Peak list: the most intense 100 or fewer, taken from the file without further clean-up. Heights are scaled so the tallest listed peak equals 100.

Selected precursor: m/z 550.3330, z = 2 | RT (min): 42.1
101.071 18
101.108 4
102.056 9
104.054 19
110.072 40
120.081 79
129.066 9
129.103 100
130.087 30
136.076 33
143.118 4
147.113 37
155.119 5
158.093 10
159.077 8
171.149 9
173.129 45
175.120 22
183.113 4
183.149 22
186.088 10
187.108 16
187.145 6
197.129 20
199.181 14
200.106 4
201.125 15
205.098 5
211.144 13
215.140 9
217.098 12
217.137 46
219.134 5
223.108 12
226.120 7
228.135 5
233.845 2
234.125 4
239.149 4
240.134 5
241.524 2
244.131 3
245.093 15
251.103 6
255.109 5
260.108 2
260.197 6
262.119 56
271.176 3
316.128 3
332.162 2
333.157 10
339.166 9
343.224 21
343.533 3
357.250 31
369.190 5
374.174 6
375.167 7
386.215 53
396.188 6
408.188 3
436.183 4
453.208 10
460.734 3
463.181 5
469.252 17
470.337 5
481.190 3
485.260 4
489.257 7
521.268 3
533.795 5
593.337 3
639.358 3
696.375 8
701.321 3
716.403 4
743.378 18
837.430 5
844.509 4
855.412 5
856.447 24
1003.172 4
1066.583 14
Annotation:
y1 +K	147.113
y2 +L	260.197
y3 +P	357.250
y4 +L	470.337
y1-18	129.103
y1-17	130.087
b2-18	239.149
b2-17	240.134
a1	101.108
imm. Q	101.071
imm. E	102.056
imm. M	104.054
ID: KQMLELPLK
Confidence: strong
Lower-ranked matches: none
Modified residues: none; Share of listed intensity explained: 24%; Bond coverage: 4 of 8; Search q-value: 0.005; Protein match: Uncharacterized protein (FUT82_07425, A0A0B7GVD1); Residues: 7-15; Measured neutral mass: 1098.651 Da; Order taken from the database: K1-E5

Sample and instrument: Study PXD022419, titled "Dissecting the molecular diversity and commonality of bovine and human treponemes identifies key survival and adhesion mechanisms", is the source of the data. Conditions of this sample: material: cell pellet. Digestion enzyme: trypsin. The mass spectrometer was Q Exactive.